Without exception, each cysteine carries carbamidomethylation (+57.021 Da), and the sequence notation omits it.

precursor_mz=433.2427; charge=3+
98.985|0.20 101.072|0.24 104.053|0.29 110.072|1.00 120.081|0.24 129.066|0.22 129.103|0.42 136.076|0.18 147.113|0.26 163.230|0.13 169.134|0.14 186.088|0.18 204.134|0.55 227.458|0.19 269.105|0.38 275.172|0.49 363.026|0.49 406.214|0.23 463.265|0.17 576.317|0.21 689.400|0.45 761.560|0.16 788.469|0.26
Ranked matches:
#1 AGLMHVLGLMAGK | 99%
Modifications: none; Elemental formula: C57H100N16O14S2; Calculated mass: 1296.7046 Da; Precursor mass error: +1.3 ppm; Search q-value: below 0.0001; Protein: Nickel-dependent hydrogenase, large subunit (Pden_3095, A1B6N2); Organism: Paracoccus denitrificans; Neutral mass: 1296.706 Da
Fragment ions: 101.07 [a2], 104.05 [M immonium], 110.07 [H immonium], 129.07 [b2], 129.10 [y1-H2O], 147.11 [y1], 204.13 [y2], 269.11 [internal MH], 275.17 [y3], 406.21 [y4], 463.27 [y9 2+], 576.32 [y6], 689.40 [y7], 788.47 [y8]

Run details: The sample material stems from Paracoccus denitrificans PD1222. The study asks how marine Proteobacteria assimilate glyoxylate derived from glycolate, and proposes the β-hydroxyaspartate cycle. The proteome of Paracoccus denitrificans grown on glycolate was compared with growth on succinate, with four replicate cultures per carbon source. The sample: strain: PD1222; material: cells; time: mid-exponential phase; extract: SDS lysate, tryptic peptides (SP3). Protein digestion was performed with trypsin. Spectrometer: Q Exactive.